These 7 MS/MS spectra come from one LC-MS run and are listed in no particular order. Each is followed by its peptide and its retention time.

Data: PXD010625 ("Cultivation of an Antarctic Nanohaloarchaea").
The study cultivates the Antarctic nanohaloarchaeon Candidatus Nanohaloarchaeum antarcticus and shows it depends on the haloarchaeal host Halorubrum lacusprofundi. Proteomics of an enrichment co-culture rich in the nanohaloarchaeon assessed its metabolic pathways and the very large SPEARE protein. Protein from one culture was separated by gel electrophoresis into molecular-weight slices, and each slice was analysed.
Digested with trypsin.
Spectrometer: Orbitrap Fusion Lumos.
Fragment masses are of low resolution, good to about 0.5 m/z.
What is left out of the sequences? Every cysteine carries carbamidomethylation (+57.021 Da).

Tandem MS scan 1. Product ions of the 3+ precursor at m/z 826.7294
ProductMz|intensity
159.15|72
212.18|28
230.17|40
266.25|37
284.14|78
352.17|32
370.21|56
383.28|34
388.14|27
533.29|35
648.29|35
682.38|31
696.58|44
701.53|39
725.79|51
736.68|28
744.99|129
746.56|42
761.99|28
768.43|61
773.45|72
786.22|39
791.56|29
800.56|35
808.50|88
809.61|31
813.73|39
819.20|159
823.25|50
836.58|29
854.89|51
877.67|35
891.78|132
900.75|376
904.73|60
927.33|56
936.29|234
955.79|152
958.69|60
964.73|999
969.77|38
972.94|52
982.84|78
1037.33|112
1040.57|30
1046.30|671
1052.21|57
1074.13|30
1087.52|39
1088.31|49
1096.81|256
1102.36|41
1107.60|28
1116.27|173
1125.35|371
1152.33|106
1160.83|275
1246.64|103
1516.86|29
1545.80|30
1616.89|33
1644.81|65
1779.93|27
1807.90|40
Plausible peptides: {"SAAGTYGAYFSRPGNGICHQVHK": "99%"}
Marked peaks: b2+ = 159.15, b3-H2O+ = 212.18, b3+ = 230.17, y2-H2O+ = 266.25, y2+ = 284.14, b5-H2O+ = 370.21, y3+ = 383.28, b5+ = 388.14, b6-H2O+ = 533.29, y5+ = 648.29, y6+ = 808.50, y6+ 13C = 809.61, y14++ = 819.20, y15-H2O++ = 891.78, y15++ = 900.75, y16++ = 936.29, y17-H2O++ = 955.79, y17++ = 964.73, y18-H2O++ = 1037.33, y18++ = 1046.30, y19-H2O++ = 1087.52, y19++ = 1096.81, y20-H2O++ = 1116.27, y20++ = 1125.35, y21++ = 1160.83, y11+ = 1246.64
Elution time: 26.9 minutes

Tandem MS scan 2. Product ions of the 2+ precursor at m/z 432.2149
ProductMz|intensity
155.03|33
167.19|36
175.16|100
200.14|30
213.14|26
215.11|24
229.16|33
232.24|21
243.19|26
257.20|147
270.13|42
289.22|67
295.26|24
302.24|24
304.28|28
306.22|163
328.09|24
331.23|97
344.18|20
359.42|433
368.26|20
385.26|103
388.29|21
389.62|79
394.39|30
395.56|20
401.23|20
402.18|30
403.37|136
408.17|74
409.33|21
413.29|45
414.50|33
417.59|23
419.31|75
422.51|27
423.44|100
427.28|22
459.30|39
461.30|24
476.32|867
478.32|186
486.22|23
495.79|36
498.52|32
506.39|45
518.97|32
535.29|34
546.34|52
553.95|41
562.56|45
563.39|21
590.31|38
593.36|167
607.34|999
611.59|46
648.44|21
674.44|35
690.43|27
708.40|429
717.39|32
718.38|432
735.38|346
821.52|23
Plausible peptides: {"GAQMAVMR": "99%"}
Marked peaks: y1+ = 175.16, a3+ = 229.16, b3+ = 257.20, y2-NH3+ = 289.22, y2+ = 306.22, p-H2O++ = 423.44, y4+ = 476.32, y5-NH3+ = 590.31, y5+ = 607.34, y6-NH3+ = 718.38, y6+ = 735.38
Elution time: 26.1 minutes

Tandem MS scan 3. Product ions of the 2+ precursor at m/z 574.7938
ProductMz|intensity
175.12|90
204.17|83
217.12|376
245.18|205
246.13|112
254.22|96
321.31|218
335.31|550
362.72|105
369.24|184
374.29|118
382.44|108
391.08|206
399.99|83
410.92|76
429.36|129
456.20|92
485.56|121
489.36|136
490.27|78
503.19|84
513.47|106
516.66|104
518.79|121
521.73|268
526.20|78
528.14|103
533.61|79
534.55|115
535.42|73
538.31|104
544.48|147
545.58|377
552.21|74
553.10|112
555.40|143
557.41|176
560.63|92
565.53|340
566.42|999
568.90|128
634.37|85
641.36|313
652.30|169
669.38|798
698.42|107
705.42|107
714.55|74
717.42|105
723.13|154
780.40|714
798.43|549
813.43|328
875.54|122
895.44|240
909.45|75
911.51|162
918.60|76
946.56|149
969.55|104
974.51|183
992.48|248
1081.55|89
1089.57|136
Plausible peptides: {"RPDAYNTGVR": "99%"}
Marked peaks: y1+ = 175.12, b2+ = 254.22, b3+ = 369.24, p-H2O++ = 565.53, b6+ = 717.42, y7+ = 780.40, b8+ = 875.54, y8+ = 895.44, b9+ = 974.51, y9+ = 992.48
Elution time: 21.2 minutes

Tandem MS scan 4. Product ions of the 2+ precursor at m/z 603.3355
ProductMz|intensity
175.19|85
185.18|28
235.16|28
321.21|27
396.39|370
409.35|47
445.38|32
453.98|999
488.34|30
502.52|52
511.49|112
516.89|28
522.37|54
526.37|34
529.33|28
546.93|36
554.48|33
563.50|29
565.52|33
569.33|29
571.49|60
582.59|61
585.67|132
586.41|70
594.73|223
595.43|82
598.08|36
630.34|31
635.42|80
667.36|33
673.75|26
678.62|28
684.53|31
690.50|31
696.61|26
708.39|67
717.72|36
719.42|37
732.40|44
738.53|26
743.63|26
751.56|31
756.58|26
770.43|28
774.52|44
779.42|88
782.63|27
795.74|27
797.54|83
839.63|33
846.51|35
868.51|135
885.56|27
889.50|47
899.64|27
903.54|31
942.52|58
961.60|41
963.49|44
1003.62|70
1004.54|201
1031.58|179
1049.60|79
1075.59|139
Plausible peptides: {"LADDRLLAYR": "99%"}
Marked peaks: y1+ = 175.19, b2+ = 185.18, y2-NH3+ = 321.21, y6++ = 396.39, y3+ = 409.35, y7++ = 453.98, y8++ = 511.49, y4+ = 522.37, b5+ = 571.49, p-H2O++ = 594.73, y5+ = 635.42, b6-NH3+ = 667.36, b6+ = 684.53, y6-NH3+ = 774.52, b7-H2O+ = 779.42, b7+ = 797.54, b8+ = 868.51, y8-NH3+ = 1004.54, b9+ = 1031.58, y9-NH3+ = 1075.59
Elution time: 28.9 minutes

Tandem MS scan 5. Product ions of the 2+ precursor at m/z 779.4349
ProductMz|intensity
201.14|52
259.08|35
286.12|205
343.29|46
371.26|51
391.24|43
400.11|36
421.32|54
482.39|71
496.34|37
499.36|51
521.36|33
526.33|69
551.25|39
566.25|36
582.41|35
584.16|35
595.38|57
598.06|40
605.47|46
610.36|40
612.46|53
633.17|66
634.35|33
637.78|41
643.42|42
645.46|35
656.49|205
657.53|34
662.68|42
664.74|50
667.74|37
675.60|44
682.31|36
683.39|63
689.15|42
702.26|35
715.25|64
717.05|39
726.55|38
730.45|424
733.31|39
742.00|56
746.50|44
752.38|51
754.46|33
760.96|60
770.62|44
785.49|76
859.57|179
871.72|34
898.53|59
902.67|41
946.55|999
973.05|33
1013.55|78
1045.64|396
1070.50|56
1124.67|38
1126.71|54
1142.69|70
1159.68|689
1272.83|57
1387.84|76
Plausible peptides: {"GIDINVSEPIVVFR": "99%"}
Marked peaks: b3+ = 286.12, a4+ = 371.26, y3+ = 421.32, b5-NH3+ = 496.34, b6-NH3+ = 595.38, b6+ = 612.46, b7-NH3+ = 682.31, y6+ = 730.45, y7+ = 859.57, y8+ = 946.55, y9+ = 1045.64, y10-NH3+ = 1142.69, y10+ = 1159.68, y11+ = 1272.83, y12+ = 1387.84
Elution time: 38.7 minutes

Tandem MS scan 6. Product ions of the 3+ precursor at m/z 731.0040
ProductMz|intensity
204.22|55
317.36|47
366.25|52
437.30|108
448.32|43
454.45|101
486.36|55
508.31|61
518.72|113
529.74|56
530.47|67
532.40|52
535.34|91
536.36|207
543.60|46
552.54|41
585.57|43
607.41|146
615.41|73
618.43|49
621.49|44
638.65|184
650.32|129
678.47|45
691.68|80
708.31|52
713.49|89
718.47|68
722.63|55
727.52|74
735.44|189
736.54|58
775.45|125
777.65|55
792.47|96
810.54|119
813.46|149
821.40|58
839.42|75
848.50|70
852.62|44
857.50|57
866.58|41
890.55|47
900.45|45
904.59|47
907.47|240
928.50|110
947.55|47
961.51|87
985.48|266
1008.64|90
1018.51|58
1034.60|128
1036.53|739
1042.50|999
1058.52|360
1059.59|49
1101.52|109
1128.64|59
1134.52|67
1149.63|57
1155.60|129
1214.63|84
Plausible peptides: {"LDHAVAQGDEIGGDYDSMIGK": "99%"}
Marked peaks: y2+ = 204.22, y3+ = 317.36, b3+ = 366.25, b4+ = 437.30, y4+ = 448.32, b9++ = 454.45, a5+ = 508.31, b10++ = 518.72, y5+ = 535.34, b5+ = 536.36, b6+ = 607.41, y6+ = 650.32, b7-NH3+ = 718.47, b7+ = 735.44, b7+ 13C = 736.54, b8-NH3+ = 775.45, b8+ = 792.47, y7+ = 813.46, b9-NH3+ = 890.55, b9+ = 907.47, y8+ = 928.50, y9+ = 985.48, b10-H2O+ = 1018.51, b10+ = 1036.53, y10+ = 1042.50, b11+ = 1149.63, y11+ = 1155.60
Elution time: 30.2 minutes

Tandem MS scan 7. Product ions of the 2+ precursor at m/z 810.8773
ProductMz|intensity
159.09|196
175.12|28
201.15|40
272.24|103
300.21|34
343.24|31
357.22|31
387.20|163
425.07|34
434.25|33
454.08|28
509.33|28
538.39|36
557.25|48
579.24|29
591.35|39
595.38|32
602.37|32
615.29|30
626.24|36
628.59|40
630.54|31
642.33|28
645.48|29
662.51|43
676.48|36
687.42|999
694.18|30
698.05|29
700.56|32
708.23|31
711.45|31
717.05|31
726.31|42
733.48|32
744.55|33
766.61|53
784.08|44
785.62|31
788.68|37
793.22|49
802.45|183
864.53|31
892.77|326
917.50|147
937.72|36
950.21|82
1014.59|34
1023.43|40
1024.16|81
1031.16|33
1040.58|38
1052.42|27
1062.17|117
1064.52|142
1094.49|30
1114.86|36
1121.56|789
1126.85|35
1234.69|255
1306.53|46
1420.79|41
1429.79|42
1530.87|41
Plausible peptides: {"AEWLGFDDPGVQMR": "99%"}
Marked peaks: W immonium = 159.09, y1+ = 175.12, b2+ = 201.15, b3+ = 387.20, y3+ = 434.25, b5+ = 557.25, a6+ = 676.48, y6+ = 687.42, y7+ = 802.45, y8+ = 917.50, y9+ = 1064.52, y10+ = 1121.56, y11+ = 1234.69, y12+ = 1420.79, b13-NH3+ = 1429.79
Elution time: 36.5 minutes